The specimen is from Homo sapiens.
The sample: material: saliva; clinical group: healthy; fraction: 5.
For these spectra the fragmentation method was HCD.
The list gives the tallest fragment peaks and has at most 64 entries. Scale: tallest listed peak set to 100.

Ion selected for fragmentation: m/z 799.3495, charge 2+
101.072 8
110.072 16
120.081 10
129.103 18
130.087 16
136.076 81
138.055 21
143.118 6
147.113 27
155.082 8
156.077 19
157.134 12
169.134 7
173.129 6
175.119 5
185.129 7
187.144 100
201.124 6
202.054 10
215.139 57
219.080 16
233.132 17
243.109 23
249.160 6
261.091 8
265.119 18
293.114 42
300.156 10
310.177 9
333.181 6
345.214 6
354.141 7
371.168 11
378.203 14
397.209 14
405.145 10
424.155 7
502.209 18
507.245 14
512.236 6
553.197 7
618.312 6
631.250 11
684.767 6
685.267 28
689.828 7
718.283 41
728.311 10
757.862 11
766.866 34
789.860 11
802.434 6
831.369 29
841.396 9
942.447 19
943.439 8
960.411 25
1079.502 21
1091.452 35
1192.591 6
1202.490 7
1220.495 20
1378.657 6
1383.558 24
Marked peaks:
* 156.077 = y1
* 243.109 = y2
* 371.168 = y3
* 502.209 = y4
* 631.250 = y5
* 718.283 = y6
* 831.369 = y7
* 960.411 = y8
* 1091.452 = y9
* 1220.495 = y10
* 1383.558 = y11
* 215.139 = b2
* 378.203 = b3
* 507.245 = b4
* 354.141 = y3-17
* 1202.490 = y10-18
* 187.144 = a2
* 173.129 = LS-28 internal
* 201.124 = LS internal
* 261.091 = EM internal
* 265.119 = YE-28 internal
* 293.114 = YE internal
* 424.155 = YEM internal
* 553.197 = YEME internal
* 101.072 = imm(Q)
* 110.072 = imm(H)
* 136.076 = imm(Y)
Assignment: TLYEMELSQ[+0.9840]MQSH
Probability: 99%
Chemical formula: C67H104N16O25S2; Theoretical neutral mass: 1596.6800 Da; Intensity explained: 60%; Bond coverage: 11 of 12; Protein match: Keratin, type II cytoskeletal 2 oral (KRT76, Q01546); Location: 320-332; Taxon: Homo sapiens; Observed mass: 1596.684 Da; Residues whose order the peaks leave open: T1-L2